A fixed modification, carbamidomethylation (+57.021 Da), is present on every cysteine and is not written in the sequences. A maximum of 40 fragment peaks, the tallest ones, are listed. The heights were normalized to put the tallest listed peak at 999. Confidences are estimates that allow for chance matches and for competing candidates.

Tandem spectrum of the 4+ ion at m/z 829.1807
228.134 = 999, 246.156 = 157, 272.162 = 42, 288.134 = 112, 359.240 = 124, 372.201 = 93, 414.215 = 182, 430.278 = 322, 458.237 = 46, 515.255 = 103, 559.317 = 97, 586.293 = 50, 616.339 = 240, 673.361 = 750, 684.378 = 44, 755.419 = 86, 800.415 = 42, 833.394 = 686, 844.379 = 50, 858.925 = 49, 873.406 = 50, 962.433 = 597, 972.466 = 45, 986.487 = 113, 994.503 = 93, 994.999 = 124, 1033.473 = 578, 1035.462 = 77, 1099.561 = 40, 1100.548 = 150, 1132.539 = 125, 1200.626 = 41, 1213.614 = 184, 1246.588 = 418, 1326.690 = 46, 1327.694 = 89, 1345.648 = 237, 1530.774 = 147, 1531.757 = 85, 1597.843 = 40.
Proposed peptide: VQWTAEEKQLITGLWGKVNVAECGGEALAR
Estimated confidence: 99%
Mods: only the fixed ones; Molecular formula: C146H233N41O45S; Calculated monoisotopic mass: 3312.6925 Da; Matched intensity: 91%; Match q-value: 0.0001
Fragment annotation:
- y2, 246.156
- y3, 359.240
- y4, 430.278
- y5, 559.317
- y6, 616.339
- y7, 673.361
- y8, 833.394
- y9, 962.433
- y10, 1033.473
- y11, 1132.539
- y12, 1246.588
- y13, 1345.648
- y15, 1530.774
- y16(2+), 858.925
- y19(2+), 994.503
- b2, 228.134
- b3, 414.215
- b4, 515.255
- b5, 586.293
- b7, 844.379
- b8, 972.466
- b9, 1100.548
- b10, 1213.614
- b11, 1326.690
- b14, 1597.843
- int(ITG), 272.162
- int(WT), 288.134
- int(WGK), 372.201
- int(TGLW), 458.237
- y19(2+) 13C, 994.999

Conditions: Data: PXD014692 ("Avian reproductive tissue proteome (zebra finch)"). The sample comes from Taeniopygia guttata. Experimental condition: run type: fraction series; extract: RIPA buffer protein extract, SDS-PAGE in-gel tryptic digest. Protease used: trypsin. For these measurements the instrument was Q Exactive and fragmentation was done by HCD.